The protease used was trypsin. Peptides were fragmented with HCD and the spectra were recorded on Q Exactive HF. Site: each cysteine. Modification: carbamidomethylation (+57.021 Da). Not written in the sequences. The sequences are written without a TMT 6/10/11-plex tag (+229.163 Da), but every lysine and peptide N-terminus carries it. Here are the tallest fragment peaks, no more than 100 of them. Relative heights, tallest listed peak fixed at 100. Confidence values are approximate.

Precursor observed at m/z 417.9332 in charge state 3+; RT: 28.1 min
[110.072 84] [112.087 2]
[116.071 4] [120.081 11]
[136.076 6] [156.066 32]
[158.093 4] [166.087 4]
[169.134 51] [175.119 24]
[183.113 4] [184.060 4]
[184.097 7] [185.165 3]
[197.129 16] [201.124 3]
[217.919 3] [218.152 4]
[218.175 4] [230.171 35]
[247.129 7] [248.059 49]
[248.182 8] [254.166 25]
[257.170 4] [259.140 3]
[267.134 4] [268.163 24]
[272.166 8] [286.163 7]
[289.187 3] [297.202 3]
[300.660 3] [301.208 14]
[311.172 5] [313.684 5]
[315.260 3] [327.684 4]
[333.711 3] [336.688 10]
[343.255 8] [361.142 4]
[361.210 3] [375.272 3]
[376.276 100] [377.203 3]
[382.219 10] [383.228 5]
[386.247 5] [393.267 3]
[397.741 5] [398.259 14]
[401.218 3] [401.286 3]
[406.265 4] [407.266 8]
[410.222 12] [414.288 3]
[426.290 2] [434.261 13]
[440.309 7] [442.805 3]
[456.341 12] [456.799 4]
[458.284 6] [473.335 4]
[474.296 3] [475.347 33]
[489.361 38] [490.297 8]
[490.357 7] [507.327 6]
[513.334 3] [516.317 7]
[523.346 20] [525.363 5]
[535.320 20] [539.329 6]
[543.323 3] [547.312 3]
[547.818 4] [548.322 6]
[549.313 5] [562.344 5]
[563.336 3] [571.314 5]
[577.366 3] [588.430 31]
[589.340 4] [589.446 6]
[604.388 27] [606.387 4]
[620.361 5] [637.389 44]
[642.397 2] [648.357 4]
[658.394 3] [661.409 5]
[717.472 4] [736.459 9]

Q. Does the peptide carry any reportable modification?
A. No, there is none to report.

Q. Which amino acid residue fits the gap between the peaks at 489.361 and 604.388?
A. Observed difference: 115.027. Matching residue: aspartate (D). Residue mass: 115.027.

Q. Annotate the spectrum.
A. 376.276 [y1], 489.361 [y2], 604.388 [y3], 717.472 [y4], 301.208 [b1], 398.259 [b2], 535.320 [b3], 268.163 [b3^2+], 382.219 [b5^2+], 507.327 [a3], 110.072 [immonium H], 230.171 [tag ion]

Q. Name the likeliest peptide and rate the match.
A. APHLDLK
ID confidence: very strong

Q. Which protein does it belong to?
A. Secretogranin-1 (Chgb, O35314), residues 589 to 595.

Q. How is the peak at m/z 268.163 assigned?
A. m/z 268.163 = b3^2+; the first 3 residues (APH), charge 2+.